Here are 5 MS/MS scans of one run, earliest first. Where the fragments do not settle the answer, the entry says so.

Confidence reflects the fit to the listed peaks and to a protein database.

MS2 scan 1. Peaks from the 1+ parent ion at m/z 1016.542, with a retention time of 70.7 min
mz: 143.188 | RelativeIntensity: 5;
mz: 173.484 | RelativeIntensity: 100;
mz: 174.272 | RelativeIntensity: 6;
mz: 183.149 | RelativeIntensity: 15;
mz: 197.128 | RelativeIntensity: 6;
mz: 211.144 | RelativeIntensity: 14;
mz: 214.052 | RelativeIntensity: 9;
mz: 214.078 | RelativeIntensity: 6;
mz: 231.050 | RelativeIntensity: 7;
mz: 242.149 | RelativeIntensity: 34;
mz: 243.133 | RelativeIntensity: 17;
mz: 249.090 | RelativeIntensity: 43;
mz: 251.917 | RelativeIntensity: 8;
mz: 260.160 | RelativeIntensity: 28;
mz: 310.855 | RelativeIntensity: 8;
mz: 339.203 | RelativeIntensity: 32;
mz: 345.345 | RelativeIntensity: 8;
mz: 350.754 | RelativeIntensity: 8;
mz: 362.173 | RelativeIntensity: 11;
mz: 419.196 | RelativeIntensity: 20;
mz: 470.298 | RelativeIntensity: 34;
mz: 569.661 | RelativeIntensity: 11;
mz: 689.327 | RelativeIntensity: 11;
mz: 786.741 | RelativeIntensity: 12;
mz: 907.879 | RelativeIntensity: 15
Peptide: TM[Oxidation]LGQPLQL
Confidence: very strong
PTMs: oxidation on M2
Calculated monoisotopic mass: 1015.5372 Da
Bond coverage: 5 of 8
Interpreted peaks:
mz: 143.188 | RelativeIntensity: 5 | ion: unknown;
mz: 173.484 | RelativeIntensity: 100 | ion: unknown;
mz: 174.272 | RelativeIntensity: 6 | ion: unknown;
mz: 183.149 | RelativeIntensity: 15 | ion: unknown;
mz: 197.128 | RelativeIntensity: 6 | ion: unknown;
mz: 211.144 | RelativeIntensity: 14 | ion: unknown;
mz: 214.052 | RelativeIntensity: 9 | ion: unknown;
mz: 214.078 | RelativeIntensity: 6 | ion: unknown;
mz: 231.050 | RelativeIntensity: 7 | ion: unknown;
mz: 242.149 | RelativeIntensity: 34 | ion: y2-H2O;
mz: 243.133 | RelativeIntensity: 17 | ion: unknown;
mz: 249.090 | RelativeIntensity: 43 | ion: b2;
mz: 251.917 | RelativeIntensity: 8 | ion: unknown;
mz: 260.160 | RelativeIntensity: 28 | ion: y2;
mz: 310.855 | RelativeIntensity: 8 | ion: unknown;
mz: 339.203 | RelativeIntensity: 32 | ion: int QPL;
mz: 345.345 | RelativeIntensity: 8 | ion: unknown;
mz: 350.754 | RelativeIntensity: 8 | ion: unknown;
mz: 362.173 | RelativeIntensity: 11 | ion: b3;
mz: 419.196 | RelativeIntensity: 20 | ion: b4;
mz: 470.298 | RelativeIntensity: 34 | ion: y4;
mz: 569.661 | RelativeIntensity: 11 | ion: unknown;
mz: 689.327 | RelativeIntensity: 11 | ion: unknown;
mz: 786.741 | RelativeIntensity: 12 | ion: unknown;
mz: 907.879 | RelativeIntensity: 15 | ion: unknown

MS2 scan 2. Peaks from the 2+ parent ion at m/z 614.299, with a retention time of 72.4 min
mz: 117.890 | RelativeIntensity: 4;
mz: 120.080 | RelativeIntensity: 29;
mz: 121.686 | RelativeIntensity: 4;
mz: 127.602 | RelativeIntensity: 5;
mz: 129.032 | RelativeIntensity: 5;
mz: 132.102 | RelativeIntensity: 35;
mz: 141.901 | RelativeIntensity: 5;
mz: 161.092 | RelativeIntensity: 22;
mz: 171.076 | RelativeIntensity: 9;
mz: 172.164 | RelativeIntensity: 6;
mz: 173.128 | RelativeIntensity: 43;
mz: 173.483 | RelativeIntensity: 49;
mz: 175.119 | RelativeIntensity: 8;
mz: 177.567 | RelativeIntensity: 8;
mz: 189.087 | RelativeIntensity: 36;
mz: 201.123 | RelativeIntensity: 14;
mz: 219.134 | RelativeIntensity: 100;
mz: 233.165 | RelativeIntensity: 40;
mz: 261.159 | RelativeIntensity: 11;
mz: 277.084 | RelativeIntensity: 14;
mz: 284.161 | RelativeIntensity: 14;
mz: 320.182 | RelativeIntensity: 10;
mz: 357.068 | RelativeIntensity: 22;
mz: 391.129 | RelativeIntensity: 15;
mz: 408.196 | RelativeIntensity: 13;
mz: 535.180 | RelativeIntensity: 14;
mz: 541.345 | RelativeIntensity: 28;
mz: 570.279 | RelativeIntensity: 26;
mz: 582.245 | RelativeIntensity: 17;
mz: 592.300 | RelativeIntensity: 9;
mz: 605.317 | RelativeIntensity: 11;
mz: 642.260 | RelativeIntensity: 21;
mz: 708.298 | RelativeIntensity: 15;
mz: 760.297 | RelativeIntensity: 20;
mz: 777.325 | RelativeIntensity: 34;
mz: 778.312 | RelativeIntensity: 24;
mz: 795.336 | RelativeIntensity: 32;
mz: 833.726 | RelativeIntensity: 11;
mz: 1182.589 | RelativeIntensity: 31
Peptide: FLM[Oxidation]ENGSITSI
Confidence: very strong
PTMs: oxidation on M3
Calculated monoisotopic mass: 1226.5853 Da
Bond coverage: 7 of 10
Interpreted peaks:
mz: 117.890 | RelativeIntensity: 4 | ion: unknown;
mz: 120.080 | RelativeIntensity: 29 | ion: F immonium;
mz: 121.686 | RelativeIntensity: 4 | ion: unknown;
mz: 127.602 | RelativeIntensity: 5 | ion: unknown;
mz: 129.032 | RelativeIntensity: 5 | ion: unknown;
mz: 132.102 | RelativeIntensity: 35 | ion: y1;
mz: 141.901 | RelativeIntensity: 5 | ion: unknown;
mz: 161.092 | RelativeIntensity: 22 | ion: int TS-CO;
mz: 171.076 | RelativeIntensity: 9 | ion: int TS-H2O;
mz: 172.164 | RelativeIntensity: 6 | ion: unknown;
mz: 173.128 | RelativeIntensity: 43 | ion: unknown;
mz: 173.483 | RelativeIntensity: 49 | ion: unknown;
mz: 175.119 | RelativeIntensity: 8 | ion: unknown;
mz: 177.567 | RelativeIntensity: 8 | ion: unknown;
mz: 189.087 | RelativeIntensity: 36 | ion: int TS;
mz: 201.123 | RelativeIntensity: 14 | ion: y2-H2O;
mz: 219.134 | RelativeIntensity: 100 | ion: y2;
mz: 233.165 | RelativeIntensity: 40 | ion: a2;
mz: 261.159 | RelativeIntensity: 11 | ion: b2;
mz: 277.084 | RelativeIntensity: 14 | ion: int M[Oxidation]E;
mz: 284.161 | RelativeIntensity: 14 | ion: unknown;
mz: 320.182 | RelativeIntensity: 10 | ion: y3;
mz: 357.068 | RelativeIntensity: 22 | ion: unknown;
mz: 391.129 | RelativeIntensity: 15 | ion: int M[Oxidation]EN;
mz: 408.196 | RelativeIntensity: 13 | ion: b3;
mz: 535.180 | RelativeIntensity: 14 | ion: unknown;
mz: 541.345 | RelativeIntensity: 28 | ion: unknown;
mz: 570.279 | RelativeIntensity: 26 | ion: unknown;
mz: 582.245 | RelativeIntensity: 17 | ion: unknown;
mz: 592.300 | RelativeIntensity: 9 | ion: unknown;
mz: 605.317 | RelativeIntensity: 11 | ion: unknown;
mz: 642.260 | RelativeIntensity: 21 | ion: unknown;
mz: 708.298 | RelativeIntensity: 15 | ion: b6;
mz: 760.297 | RelativeIntensity: 20 | ion: unknown;
mz: 777.325 | RelativeIntensity: 34 | ion: b7-H2O;
mz: 778.312 | RelativeIntensity: 24 | ion: b7-NH3;
mz: 795.336 | RelativeIntensity: 32 | ion: b7;
mz: 833.726 | RelativeIntensity: 11 | ion: unknown;
mz: 1182.589 | RelativeIntensity: 31 | ion: unknown

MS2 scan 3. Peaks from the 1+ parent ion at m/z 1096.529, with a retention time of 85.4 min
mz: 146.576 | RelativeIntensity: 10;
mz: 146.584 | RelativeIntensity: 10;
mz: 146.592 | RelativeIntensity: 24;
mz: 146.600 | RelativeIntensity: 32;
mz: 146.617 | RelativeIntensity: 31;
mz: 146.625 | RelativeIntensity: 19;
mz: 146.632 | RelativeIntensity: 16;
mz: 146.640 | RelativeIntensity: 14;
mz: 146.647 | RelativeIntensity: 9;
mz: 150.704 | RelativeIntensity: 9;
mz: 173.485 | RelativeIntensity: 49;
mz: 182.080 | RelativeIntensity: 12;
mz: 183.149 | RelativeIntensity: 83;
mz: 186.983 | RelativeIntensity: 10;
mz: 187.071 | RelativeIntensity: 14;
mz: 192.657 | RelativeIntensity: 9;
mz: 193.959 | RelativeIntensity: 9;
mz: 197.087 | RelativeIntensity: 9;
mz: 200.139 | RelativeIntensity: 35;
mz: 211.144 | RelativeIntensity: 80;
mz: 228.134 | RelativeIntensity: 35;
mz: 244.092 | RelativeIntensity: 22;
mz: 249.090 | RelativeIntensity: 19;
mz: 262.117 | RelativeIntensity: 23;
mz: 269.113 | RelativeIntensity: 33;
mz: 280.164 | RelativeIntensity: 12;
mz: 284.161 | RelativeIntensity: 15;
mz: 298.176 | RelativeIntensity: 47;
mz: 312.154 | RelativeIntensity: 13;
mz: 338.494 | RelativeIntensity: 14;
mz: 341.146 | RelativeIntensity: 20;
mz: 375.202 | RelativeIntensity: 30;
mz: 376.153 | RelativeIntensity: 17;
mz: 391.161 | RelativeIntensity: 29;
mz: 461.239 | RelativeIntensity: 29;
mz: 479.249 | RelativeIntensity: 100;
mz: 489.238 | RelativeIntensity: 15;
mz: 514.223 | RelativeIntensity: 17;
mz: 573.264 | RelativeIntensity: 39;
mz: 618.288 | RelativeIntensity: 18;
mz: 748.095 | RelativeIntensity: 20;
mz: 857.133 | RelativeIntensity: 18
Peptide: NLFGGEPLSY
Confidence: strong
PTMs: none
Calculated monoisotopic mass: 1095.5237 Da
Bond coverage: 5 of 9
Interpreted peaks:
mz: 146.576 | RelativeIntensity: 10 | ion: unknown;
mz: 146.584 | RelativeIntensity: 10 | ion: unknown;
mz: 146.592 | RelativeIntensity: 24 | ion: unknown;
mz: 146.600 | RelativeIntensity: 32 | ion: unknown;
mz: 146.617 | RelativeIntensity: 31 | ion: unknown;
mz: 146.625 | RelativeIntensity: 19 | ion: unknown;
mz: 146.632 | RelativeIntensity: 16 | ion: unknown;
mz: 146.640 | RelativeIntensity: 14 | ion: unknown;
mz: 146.647 | RelativeIntensity: 9 | ion: unknown;
mz: 150.704 | RelativeIntensity: 9 | ion: unknown;
mz: 173.485 | RelativeIntensity: 49 | ion: unknown;
mz: 182.080 | RelativeIntensity: 12 | ion: y1;
mz: 183.149 | RelativeIntensity: 83 | ion: unknown;
mz: 186.983 | RelativeIntensity: 10 | ion: unknown;
mz: 187.071 | RelativeIntensity: 14 | ion: unknown;
mz: 192.657 | RelativeIntensity: 9 | ion: unknown;
mz: 193.959 | RelativeIntensity: 9 | ion: unknown;
mz: 197.087 | RelativeIntensity: 9 | ion: unknown;
mz: 200.139 | RelativeIntensity: 35 | ion: a2;
mz: 211.144 | RelativeIntensity: 80 | ion: unknown;
mz: 228.134 | RelativeIntensity: 35 | ion: b2;
mz: 244.092 | RelativeIntensity: 22 | ion: int GGE;
mz: 249.090 | RelativeIntensity: 19 | ion: unknown;
mz: 262.117 | RelativeIntensity: 23 | ion: int FGG;
mz: 269.113 | RelativeIntensity: 33 | ion: y2;
mz: 280.164 | RelativeIntensity: 12 | ion: int PLS-H2O;
mz: 284.161 | RelativeIntensity: 15 | ion: unknown;
mz: 298.176 | RelativeIntensity: 47 | ion: int PLS;
mz: 312.154 | RelativeIntensity: 13 | ion: unknown;
mz: 338.494 | RelativeIntensity: 14 | ion: unknown;
mz: 341.146 | RelativeIntensity: 20 | ion: int GGEP;
mz: 375.202 | RelativeIntensity: 30 | ion: b3;
mz: 376.153 | RelativeIntensity: 17 | ion: unknown;
mz: 391.161 | RelativeIntensity: 29 | ion: int FGGE;
mz: 461.239 | RelativeIntensity: 29 | ion: y4-H2O;
mz: 479.249 | RelativeIntensity: 100 | ion: y4;
mz: 489.238 | RelativeIntensity: 15 | ion: unknown;
mz: 514.223 | RelativeIntensity: 17 | ion: unknown;
mz: 573.264 | RelativeIntensity: 39 | ion: unknown;
mz: 618.288 | RelativeIntensity: 18 | ion: b6;
mz: 748.095 | RelativeIntensity: 20 | ion: unknown;
mz: 857.133 | RelativeIntensity: 18 | ion: unknown

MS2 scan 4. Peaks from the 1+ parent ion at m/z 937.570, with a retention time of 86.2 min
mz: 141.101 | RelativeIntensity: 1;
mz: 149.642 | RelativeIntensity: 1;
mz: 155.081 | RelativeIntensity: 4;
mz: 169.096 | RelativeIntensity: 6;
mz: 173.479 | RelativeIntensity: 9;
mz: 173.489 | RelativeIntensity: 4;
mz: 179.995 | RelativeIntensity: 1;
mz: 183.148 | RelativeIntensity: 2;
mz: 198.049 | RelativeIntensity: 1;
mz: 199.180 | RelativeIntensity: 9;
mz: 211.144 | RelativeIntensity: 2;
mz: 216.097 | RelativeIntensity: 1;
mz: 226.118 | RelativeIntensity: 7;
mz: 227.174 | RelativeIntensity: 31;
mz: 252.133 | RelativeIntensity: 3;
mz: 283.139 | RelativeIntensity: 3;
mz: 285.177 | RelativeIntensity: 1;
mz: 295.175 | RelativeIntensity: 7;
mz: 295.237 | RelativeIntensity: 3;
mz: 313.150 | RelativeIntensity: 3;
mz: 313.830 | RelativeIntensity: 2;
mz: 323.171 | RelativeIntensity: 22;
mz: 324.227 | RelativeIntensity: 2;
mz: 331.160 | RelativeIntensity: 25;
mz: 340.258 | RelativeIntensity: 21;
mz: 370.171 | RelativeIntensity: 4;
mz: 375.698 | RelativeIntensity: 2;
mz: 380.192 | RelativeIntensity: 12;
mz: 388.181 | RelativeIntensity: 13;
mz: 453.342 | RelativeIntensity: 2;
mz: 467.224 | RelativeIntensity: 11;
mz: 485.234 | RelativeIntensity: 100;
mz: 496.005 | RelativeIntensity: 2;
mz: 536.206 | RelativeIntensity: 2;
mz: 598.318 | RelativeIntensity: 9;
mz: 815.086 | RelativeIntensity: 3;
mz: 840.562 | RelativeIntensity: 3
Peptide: LLLLPGPAGS
Confidence: very strong
PTMs: none
Calculated monoisotopic mass: 936.5644 Da
Bond coverage: 5 of 9
Interpreted peaks:
mz: 141.101 | RelativeIntensity: 1 | ion: int PA-CO;
mz: 149.642 | RelativeIntensity: 1 | ion: unknown;
mz: 155.081 | RelativeIntensity: 4 | ion: int PG;
mz: 169.096 | RelativeIntensity: 6 | ion: int PA;
mz: 173.479 | RelativeIntensity: 9 | ion: unknown;
mz: 173.489 | RelativeIntensity: 4 | ion: unknown;
mz: 179.995 | RelativeIntensity: 1 | ion: unknown;
mz: 183.148 | RelativeIntensity: 2 | ion: int LP-CO;
mz: 198.049 | RelativeIntensity: 1 | ion: unknown;
mz: 199.180 | RelativeIntensity: 9 | ion: a2;
mz: 211.144 | RelativeIntensity: 2 | ion: int LP;
mz: 216.097 | RelativeIntensity: 1 | ion: y3-H2O;
mz: 226.118 | RelativeIntensity: 7 | ion: int GPA;
mz: 227.174 | RelativeIntensity: 31 | ion: b2;
mz: 252.133 | RelativeIntensity: 3 | ion: int PGP;
mz: 283.139 | RelativeIntensity: 3 | ion: int GPAG;
mz: 285.177 | RelativeIntensity: 1 | ion: unknown;
mz: 295.175 | RelativeIntensity: 7 | ion: unknown;
mz: 295.237 | RelativeIntensity: 3 | ion: unknown;
mz: 313.150 | RelativeIntensity: 3 | ion: y4-H2O;
mz: 313.830 | RelativeIntensity: 2 | ion: unknown;
mz: 323.171 | RelativeIntensity: 22 | ion: int PGPA;
mz: 324.227 | RelativeIntensity: 2 | ion: int LLP;
mz: 331.160 | RelativeIntensity: 25 | ion: y4;
mz: 340.258 | RelativeIntensity: 21 | ion: b3;
mz: 370.171 | RelativeIntensity: 4 | ion: y5-H2O;
mz: 375.698 | RelativeIntensity: 2 | ion: unknown;
mz: 380.192 | RelativeIntensity: 12 | ion: int PGPAG;
mz: 388.181 | RelativeIntensity: 13 | ion: y5;
mz: 453.342 | RelativeIntensity: 2 | ion: b4;
mz: 467.224 | RelativeIntensity: 11 | ion: y6-H2O;
mz: 485.234 | RelativeIntensity: 100 | ion: y6;
mz: 496.005 | RelativeIntensity: 2 | ion: unknown;
mz: 536.206 | RelativeIntensity: 2 | ion: unknown;
mz: 598.318 | RelativeIntensity: 9 | ion: y7;
mz: 815.086 | RelativeIntensity: 3 | ion: unknown;
mz: 840.562 | RelativeIntensity: 3 | ion: unknown

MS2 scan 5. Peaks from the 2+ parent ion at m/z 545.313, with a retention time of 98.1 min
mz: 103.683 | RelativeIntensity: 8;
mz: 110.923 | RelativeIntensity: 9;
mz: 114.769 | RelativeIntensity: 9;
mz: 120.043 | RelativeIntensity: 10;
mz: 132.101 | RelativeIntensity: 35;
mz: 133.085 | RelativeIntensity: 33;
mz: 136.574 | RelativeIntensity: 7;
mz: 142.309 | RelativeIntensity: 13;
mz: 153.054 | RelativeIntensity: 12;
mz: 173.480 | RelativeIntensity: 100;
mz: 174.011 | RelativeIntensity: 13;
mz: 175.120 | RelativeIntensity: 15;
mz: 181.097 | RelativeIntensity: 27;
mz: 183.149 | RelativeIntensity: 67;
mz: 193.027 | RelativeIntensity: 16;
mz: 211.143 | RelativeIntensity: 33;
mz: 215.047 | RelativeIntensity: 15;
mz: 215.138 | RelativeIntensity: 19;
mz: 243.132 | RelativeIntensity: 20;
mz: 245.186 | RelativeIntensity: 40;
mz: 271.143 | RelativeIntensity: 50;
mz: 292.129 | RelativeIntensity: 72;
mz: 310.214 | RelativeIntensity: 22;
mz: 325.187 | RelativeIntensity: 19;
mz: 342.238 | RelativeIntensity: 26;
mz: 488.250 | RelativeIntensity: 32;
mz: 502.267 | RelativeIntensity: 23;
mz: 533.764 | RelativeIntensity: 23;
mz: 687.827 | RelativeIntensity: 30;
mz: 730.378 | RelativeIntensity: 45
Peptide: not identified

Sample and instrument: Sample origin: Homo sapiens. The analysis was done without digesting the sample with a protease. Mass spectrometer: Orbitrap Fusion.